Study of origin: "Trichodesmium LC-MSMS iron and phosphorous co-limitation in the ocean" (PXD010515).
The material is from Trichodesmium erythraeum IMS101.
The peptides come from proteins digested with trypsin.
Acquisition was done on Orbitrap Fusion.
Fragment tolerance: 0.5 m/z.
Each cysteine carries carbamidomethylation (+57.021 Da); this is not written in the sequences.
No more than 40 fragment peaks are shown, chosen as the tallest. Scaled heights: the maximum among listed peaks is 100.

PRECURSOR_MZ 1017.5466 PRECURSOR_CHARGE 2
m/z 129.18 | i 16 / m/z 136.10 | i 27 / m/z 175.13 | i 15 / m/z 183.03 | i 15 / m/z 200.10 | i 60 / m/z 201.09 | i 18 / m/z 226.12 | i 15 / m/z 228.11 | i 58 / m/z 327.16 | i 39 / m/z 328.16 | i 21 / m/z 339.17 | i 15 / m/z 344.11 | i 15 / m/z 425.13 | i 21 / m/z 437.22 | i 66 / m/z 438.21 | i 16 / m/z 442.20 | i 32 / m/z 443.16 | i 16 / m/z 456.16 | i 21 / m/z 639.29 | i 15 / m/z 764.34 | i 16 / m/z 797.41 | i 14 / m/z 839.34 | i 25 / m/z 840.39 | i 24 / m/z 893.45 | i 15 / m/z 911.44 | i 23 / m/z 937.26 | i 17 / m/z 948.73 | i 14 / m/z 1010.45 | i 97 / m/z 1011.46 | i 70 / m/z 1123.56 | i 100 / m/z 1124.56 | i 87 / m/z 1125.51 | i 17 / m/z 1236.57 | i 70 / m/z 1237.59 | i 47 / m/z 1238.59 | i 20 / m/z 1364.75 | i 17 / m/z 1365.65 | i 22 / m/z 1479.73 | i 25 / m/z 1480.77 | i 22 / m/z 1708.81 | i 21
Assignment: NLVDLDKLLGNSLSDYVR [99%]
Mods: none
Elemental formula: C89H148N24O30
Calculated mass: 2033.0793 Da
Error: -0.3 ppm
Share of listed intensity explained: 76%
Backbone bonds with an ion: 12 of 17
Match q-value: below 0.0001
Neutral mass: 2033.079 Da
Order not fixed by the main ion series: N1-L2, G10-N11, S12-L13, S14-D15, Y16-V17
Marked peaks: 136.10 (imm Y); 175.13 (y_1); 200.10 (a_2); 228.11 (b_2); 327.16 (b_3); 425.13 (b_4-NH3); 437.22 (y_3); 438.21 (y_3 isotope); 442.20 (b_4); 639.29 (y_5); 797.41 (y_14^2+); 839.34 (y_7); 893.45 (b_8-H2O); 911.44 (b_8); 1010.45 (y_9); 1011.46 (y_9 isotope); 1123.56 (y_10); 1124.56 (y_10 isotope); 1236.57 (y_11); 1237.59 (y_11 isotope); 1364.75 (y_12); 1479.73 (y_13); 1480.77 (y_13 isotope)